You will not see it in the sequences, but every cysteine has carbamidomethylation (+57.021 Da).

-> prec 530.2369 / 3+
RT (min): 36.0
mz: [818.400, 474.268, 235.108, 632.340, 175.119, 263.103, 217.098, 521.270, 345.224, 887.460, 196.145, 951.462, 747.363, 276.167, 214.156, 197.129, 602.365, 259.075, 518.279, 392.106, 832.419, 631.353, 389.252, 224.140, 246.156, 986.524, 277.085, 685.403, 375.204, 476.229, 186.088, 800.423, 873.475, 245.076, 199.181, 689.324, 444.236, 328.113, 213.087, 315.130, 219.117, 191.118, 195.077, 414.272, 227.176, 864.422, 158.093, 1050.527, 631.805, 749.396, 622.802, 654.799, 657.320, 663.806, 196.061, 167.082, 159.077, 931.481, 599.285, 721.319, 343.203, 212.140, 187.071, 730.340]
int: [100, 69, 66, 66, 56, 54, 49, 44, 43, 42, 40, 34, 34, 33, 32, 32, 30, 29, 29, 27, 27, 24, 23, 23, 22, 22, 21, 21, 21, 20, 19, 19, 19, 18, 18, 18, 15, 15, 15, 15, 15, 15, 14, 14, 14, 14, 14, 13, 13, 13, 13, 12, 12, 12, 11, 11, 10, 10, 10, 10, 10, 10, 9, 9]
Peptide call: FDEM(ox)VSDM(ox)KEVAR
Assignment confidence: high
Alternative assignments: none found
Modifications: oxidation on M4 and oxidation on M8
Calculated mass: 1587.6909 Da
Backbone bonds with an ion: 12 of 12
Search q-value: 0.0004
From protein: 14-3-3-like protein (THAPSDRAFT_26146, B8BX06)
Location: 19-31
Order not shown by the fragments: none
Identified fragments: y1+ = 175.119, y2+ = 246.156, y3+ = 345.224, y4+ = 474.268, y5+ = 602.365, y6+ = 749.396, y6++ = 375.204, y7+ = 864.422, y8+ = 951.462, y8++ = 476.229, y9+ = 1050.527, y10++ = 599.285, y11++ = 663.806, y12++ = 721.319, b2+ = 263.103, y1-NH3+ = 158.093, y6-CH4SO+ = 685.403, y6-CH4SO++ = 343.203, y7-CH4SO+ = 800.423, y8-CH4SO+ = 887.460, y8-CH4SO++ = 444.236, y9-CH4SO+ = 986.524, y11-CH4SO++ = 631.805, y11-H2O++ = 654.799, y12-CH4SO++ = 689.324, a2+ = 235.108

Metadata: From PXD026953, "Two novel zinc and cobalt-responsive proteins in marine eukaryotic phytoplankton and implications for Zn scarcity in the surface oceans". Experimental condition: organism: Thalassiosira pseudonana; strain: CCMP1335; material: whole cells; treatment: cobalt added (no zinc); time: log phase; medium: EDTA-buffered trace metal seawater medium. The sample was digested using trypsin. Tandem mass spectra were obtained on Q Exactive.